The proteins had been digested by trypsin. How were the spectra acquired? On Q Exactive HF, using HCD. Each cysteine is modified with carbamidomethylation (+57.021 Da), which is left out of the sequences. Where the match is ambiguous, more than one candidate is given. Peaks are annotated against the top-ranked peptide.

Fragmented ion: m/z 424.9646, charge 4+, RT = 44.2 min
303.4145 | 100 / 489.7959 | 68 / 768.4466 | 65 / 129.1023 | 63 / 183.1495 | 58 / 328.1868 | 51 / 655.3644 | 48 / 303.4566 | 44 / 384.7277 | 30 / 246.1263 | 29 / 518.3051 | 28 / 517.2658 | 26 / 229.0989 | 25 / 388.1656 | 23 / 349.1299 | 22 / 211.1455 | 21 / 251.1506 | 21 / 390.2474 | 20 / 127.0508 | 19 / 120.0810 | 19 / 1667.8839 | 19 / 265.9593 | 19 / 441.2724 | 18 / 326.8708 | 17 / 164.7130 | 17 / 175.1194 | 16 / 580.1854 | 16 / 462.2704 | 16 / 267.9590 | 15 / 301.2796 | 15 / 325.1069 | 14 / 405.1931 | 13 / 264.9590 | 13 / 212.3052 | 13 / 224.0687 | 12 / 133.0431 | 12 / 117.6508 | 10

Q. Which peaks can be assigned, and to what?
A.
133.0431 a(1)
175.1194 y(1)
183.1495 int. PI-CO
211.1455 int. PI
246.1263 a(2)
251.1506 int. LH
326.8708 y(8)+++
328.1868 y(5)++
384.7277 y(6)++
388.1656 b(3)
390.2474 y(3)
441.2724 y(7)++
489.7959 y(8)++
518.3051 y(4)
655.3644 y(5)
768.4466 y(6)

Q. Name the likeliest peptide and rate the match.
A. CINCGNPILHQSKR
P(correct): 99%